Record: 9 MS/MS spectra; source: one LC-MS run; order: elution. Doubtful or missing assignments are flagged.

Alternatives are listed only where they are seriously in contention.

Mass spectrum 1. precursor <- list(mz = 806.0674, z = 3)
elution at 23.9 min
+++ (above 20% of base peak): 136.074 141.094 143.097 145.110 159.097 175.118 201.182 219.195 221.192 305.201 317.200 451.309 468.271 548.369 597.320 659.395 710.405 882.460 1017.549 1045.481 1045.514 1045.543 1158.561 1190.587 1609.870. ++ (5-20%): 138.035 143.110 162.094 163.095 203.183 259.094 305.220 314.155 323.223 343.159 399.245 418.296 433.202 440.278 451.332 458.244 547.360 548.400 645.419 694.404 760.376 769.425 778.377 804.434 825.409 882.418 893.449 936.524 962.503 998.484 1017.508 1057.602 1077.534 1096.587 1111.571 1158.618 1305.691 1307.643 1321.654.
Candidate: [iTRAQ8plex]-YEIDGYIYNSSEEPK[iTRAQ8plex] selected as M+1 (80%); or [iTRAQ8plex]-YEIDGYIYN[Deamidated]SSEEPK[iTRAQ8plex] (15%)
Either deamidation, or the instrument picked a heavier isotope.
Source protein: Oxysterol-binding protein (Ahy_B03g068376, A0A445A9I3)
Peak identities (top candidate): [(136.074, "immonium Y"), (440.278, "a1"), (468.271, "b1"), (548.369, "y2"), (597.320, "b2"), (659.395, "y3-H2O"), (710.405, "b3"), (882.460, "b5"), (962.503, "y6-H2O"), (1045.514, "b6"), (1077.534, "y7-NH3"), (1158.618, "b7"), (1321.654, "b8")]

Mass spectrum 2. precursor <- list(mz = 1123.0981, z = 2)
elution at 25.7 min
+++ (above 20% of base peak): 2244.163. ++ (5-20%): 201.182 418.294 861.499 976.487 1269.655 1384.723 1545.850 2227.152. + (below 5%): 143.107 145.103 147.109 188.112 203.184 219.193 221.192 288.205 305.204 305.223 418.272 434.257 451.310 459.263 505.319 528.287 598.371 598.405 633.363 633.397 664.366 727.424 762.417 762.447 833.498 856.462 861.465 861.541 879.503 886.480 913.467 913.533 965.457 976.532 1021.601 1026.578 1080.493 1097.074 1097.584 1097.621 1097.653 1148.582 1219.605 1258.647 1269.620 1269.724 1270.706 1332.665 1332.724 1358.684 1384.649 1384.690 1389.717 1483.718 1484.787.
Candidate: [iTRAQ8plex]-ISQEVN[Deamidated]GDALGEEFK[iTRAQ8plex] (90%)
Precursor mass error: +3.6 ppm; Source protein: 40S ribosomal protein S6 (Ahy_A09g045942, A0A445BNH3); Residues the ladder does not order: S2-Q3, G7-D8, L10-G11, E13-F14
Peak identities: [(418.294, "b1"), (451.310, "y1"), (633.397, "b3"), (727.424, "y3"), (762.417, "b4"), (833.498, "a5"), (856.462, "y4"), (861.499, "b5"), (976.532, "b6"), (1026.578, "y6"), (1097.621, "y7"), (1148.582, "b8"), (1219.605, "b9"), (1269.655, "y9"), (1384.690, "y10"), (1389.717, "b11")]

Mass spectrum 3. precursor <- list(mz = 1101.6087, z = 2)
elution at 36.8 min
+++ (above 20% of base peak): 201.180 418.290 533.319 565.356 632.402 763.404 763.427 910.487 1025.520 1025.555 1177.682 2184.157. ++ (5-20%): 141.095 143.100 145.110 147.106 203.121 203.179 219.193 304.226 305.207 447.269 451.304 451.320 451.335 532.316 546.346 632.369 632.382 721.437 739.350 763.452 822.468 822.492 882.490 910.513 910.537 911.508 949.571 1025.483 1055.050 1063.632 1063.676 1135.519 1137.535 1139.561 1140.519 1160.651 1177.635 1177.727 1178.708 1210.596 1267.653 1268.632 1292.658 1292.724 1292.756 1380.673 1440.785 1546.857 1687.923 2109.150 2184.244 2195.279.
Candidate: [iTRAQ8plex]-LDVMFN[Deamidated]NAGITGVNK[iTRAQ8plex] (99%)
Precursor mass error: +2.4 ppm; Residues the ladder does not order: G12-V13
Peak identities: [(418.290, "b1"), (451.320, "y1"), (532.316, "y8²⁺"), (533.319, "b2"), (565.356, "y2"), (632.402, "b3"), (721.437, "y4"), (763.427, "b4"), (822.492, "y5"), (910.513, "b5"), (1025.520, "b6"), (1063.632, "y8"), (1139.561, "b7"), (1160.651, "y9-NH3"), (1177.682, "y9"), (1210.596, "b8"), (1267.653, "b9"), (1292.724, "y10")]

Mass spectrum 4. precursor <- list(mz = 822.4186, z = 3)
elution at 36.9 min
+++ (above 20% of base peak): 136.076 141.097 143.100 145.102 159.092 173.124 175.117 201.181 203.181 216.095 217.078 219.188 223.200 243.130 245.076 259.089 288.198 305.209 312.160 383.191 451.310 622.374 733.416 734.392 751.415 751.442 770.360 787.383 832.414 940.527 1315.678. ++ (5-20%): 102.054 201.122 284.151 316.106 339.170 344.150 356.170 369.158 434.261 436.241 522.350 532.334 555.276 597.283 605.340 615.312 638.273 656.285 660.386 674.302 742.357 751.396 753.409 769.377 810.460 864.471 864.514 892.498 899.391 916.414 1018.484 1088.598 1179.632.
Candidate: ESLETNLEGLTVDEALEGNK[iTRAQ8plex] (45%); or ESLETNLEGLTVDEAIEGNK[iTRAQ8plex] (45%)
Leucine and isoleucine cannot be told apart here.
Peak identities (top candidate): [(102.054, "a1"), (217.078, "b2"), (305.209, "tag ion"), (312.160, "b3-H2O"), (451.310, "y1"), (605.340, "y3-NH3"), (622.374, "y3"), (656.285, "b6-H2O"), (674.302, "b6"), (733.416, "y4-H2O"), (734.392, "y4-NH3"), (751.415, "y4"), (769.377, "b7-H2O"), (770.360, "b7-NH3"), (787.383, "b7"), (864.514, "y5"), (899.391, "b8-NH3"), (916.414, "b8"), (1179.632, "y8")]

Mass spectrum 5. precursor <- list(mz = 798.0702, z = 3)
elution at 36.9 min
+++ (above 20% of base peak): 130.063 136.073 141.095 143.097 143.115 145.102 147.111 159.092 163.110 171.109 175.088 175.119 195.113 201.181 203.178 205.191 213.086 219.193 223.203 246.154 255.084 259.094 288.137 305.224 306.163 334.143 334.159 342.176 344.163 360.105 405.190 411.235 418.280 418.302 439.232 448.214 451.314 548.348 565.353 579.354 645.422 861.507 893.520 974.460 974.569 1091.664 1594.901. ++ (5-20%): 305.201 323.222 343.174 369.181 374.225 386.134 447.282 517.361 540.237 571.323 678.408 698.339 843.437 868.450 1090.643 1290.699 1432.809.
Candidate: FWAVDEDPPPFPTNTLNK[iTRAQ8plex] (75%)
Peak identities: [(159.092, "immonium W"), (306.163, "a2"), (334.159, "b2"), (405.190, "b3"), (451.314, "y1"), (565.353, "y2"), (893.520, "y5"), (1432.809, "y10")]

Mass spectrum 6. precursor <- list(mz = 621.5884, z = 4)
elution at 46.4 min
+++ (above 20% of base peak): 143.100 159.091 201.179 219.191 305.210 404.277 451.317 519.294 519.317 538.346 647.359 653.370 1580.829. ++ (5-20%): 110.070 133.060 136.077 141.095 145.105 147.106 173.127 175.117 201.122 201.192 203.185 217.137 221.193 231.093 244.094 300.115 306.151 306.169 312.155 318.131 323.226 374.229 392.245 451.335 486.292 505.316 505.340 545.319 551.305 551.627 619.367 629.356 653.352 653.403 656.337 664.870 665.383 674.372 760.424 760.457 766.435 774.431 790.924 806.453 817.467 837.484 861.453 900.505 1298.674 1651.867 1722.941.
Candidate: [iTRAQ8plex]-VN[Deamidated]QIGTVTESIQAALDSK[iTRAQ8plex] (95%)
Precursor mass error: -19.9 ppm; Residues the ladder does not order: T6-A13, A14-L15
Peak identities: [(305.210, "tag ion"), (404.277, "b1"), (451.317, "y1"), (519.317, "b2"), (538.346, "y2"), (619.367, "a3"), (629.356, "b3-H2O"), (647.359, "b3"), (653.370, "y3"), (674.372, "y10-H2O²⁺"), (760.457, "b4"), (774.431, "y12-H2O²⁺"), (817.467, "b5"), (837.484, "y5"), (900.505, "b6-H2O")]

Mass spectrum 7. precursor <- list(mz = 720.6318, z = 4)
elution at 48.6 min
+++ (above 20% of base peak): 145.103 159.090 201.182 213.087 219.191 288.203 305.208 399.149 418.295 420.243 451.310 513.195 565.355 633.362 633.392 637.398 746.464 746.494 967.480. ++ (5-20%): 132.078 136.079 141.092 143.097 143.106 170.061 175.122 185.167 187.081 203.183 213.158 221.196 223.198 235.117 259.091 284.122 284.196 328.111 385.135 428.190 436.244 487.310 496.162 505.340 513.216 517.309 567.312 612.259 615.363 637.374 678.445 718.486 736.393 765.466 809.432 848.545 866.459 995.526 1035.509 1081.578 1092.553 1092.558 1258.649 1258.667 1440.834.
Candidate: [iTRAQ8plex]-LSQLPDAN[Deamidated]NVVIAFPDDGAWK[iTRAQ8plex] (45%); or [iTRAQ8plex]-LSQLPDANN[Deamidated]VVIAFPDDGAWK[iTRAQ8plex] (40%)
The peaks do not settle the modification site.
Source protein: ribose-phosphate diphosphokinase (Ahy_A07g031394, A0A444YEU5)
Peak identities (top candidate): [(159.090, "immonium W"), (284.122, "internal PDA"), (284.196, "internal VIA"), (328.111, "internal PDD"), (385.135, "internal PDDG"), (399.149, "internal PDAN[Deamidated]"), (418.295, "b1"), (451.310, "y1"), (487.310, "b2-H2O"), (513.195, "internal PDAN[Deamidated]N"), (612.259, "internal PDAN[Deamidated]NV"), (633.392, "b3"), (637.398, "y2"), (746.464, "b4"), (765.466, "y4"), (995.526, "y6"), (1092.558, "y7"), (1258.649, "b9")]

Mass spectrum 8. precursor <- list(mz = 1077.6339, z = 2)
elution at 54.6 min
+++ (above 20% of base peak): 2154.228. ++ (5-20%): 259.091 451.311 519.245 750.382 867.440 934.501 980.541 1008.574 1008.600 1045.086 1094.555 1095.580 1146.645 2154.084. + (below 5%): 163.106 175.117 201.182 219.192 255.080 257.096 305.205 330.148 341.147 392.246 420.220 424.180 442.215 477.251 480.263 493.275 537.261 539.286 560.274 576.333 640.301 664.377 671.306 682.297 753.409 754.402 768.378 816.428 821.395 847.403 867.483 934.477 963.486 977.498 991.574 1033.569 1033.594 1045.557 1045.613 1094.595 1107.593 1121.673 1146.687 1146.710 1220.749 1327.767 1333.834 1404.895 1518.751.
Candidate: [iTRAQ8plex]-STQEAIVLPPWVALAVR (85%)
Precursor mass error: +0.8 ppm; Residues the ladder does not order: T2-E4, P9-V16
Peak identities: [(175.117, "y1"), (392.246, "b1"), (750.382, "b4"), (934.501, "b6"), (991.574, "y9-NH3"), (1008.600, "y9"), (1033.594, "b7"), (1121.673, "y10"), (1146.687, "b8"), (1220.749, "y11"), (1333.834, "y12"), (1404.895, "y13")]

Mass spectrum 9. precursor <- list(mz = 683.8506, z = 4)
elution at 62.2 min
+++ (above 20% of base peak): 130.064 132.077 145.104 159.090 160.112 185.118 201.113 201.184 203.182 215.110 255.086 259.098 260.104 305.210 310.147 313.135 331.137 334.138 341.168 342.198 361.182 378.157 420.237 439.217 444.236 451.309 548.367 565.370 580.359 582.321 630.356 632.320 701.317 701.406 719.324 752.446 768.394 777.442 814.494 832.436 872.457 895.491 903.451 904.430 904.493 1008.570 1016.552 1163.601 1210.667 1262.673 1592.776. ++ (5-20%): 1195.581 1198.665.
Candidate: [iTRAQ8plex]-DPDSIALM[Oxidation]VMQAMLGSWNK[iTRAQ8plex] selected as M+1 (85%); or [iTRAQ8plex]-DPDSIALMVM[Oxidation]QAMLGSWNK[iTRAQ8plex] selected as M+1 (5%); or [iTRAQ8plex]-DPDSIALM[Oxidation]VMQ[Deamidated]AMLGSWNK[iTRAQ8plex] (5%)
Residues the ladder does not order: P2-D3, S4-I5, A6-L7, M10-Q11, G15-W17
Peak identities (top candidate): [(159.090, "immonium W"), (305.210, "tag ion"), (420.237, "b1"), (451.309, "y1"), (565.370, "y2"), (632.320, "b3"), (832.436, "b5"), (895.491, "y5"), (1008.570, "y6"), (1016.552, "b7"), (1163.601, "b8"), (1198.665, "b9-CH4SO"), (1210.667, "y8"), (1262.673, "b9"), (1592.776, "b12")]

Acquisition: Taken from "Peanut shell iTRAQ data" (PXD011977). The origin of the sample is Arachis hypogaea. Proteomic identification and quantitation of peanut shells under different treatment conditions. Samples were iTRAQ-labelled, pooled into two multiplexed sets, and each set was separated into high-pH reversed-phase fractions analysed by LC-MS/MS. Sample details: run type: fraction series; material: shell; extract: high-pH reversed-phase peptide fraction; itraq channels: mixed treatment conditions. Digestion protease: trypsin. Instrument = TripleTOF 5600.